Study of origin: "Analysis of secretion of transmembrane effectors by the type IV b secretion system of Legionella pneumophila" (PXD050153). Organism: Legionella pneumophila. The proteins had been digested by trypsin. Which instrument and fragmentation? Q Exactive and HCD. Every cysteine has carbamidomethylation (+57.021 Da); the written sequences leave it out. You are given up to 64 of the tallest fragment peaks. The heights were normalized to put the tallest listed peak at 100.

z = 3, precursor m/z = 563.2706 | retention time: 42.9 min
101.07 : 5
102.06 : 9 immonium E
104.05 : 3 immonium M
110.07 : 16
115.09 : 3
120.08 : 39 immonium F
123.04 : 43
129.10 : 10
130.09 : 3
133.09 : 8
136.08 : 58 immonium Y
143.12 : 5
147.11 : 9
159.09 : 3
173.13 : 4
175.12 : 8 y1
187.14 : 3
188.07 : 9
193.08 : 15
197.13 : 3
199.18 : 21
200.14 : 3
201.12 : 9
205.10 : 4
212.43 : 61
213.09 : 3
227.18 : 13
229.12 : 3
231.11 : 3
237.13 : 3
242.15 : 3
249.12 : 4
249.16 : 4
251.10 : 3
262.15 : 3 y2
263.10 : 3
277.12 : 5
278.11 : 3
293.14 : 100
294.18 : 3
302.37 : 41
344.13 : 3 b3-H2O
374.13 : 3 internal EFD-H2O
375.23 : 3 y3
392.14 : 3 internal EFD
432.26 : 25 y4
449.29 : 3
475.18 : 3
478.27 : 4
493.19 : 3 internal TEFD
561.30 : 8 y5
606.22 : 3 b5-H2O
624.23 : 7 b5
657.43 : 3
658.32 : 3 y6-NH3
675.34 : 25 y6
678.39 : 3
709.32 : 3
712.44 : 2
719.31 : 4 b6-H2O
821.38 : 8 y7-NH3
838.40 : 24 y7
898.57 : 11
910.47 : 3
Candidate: MTEFDILYNEGISR
Confidence: 0.99
Also possible: n/a
Modifications: none
Error: -1.4 ppm
Explained intensity: 34%
Bonds covered: 8 of 13
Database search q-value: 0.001
From protein: Protein RecA (recA, Q05358)
Species: Legionella pneumophila
Measured neutral mass: 1686.790 Da